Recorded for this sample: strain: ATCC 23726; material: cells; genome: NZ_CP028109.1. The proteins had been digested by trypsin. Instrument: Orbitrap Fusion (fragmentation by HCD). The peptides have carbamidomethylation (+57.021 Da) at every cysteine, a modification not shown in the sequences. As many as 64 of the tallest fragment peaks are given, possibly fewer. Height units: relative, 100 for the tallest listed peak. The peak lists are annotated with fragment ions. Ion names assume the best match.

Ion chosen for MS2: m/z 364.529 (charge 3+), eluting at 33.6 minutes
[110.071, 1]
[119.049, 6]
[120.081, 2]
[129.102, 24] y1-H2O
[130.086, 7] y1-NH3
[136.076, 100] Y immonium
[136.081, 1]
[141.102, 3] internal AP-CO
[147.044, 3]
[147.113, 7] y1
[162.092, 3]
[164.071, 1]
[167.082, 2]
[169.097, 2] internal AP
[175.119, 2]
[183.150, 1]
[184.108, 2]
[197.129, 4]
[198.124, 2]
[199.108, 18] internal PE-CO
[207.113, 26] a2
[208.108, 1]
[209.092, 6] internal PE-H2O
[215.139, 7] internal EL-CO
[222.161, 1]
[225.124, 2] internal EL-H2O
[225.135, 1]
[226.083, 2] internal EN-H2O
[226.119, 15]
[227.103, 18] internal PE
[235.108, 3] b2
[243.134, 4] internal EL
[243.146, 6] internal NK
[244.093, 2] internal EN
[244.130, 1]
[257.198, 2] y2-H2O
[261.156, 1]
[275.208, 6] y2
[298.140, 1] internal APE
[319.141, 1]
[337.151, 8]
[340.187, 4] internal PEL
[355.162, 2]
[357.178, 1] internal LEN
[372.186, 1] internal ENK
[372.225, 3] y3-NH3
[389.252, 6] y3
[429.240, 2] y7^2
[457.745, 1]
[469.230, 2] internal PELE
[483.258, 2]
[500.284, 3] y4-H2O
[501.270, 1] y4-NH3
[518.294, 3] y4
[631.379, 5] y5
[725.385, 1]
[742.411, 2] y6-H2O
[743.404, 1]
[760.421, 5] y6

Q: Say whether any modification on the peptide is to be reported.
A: None to report.

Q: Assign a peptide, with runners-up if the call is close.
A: YAPELENKK
Probability: 99%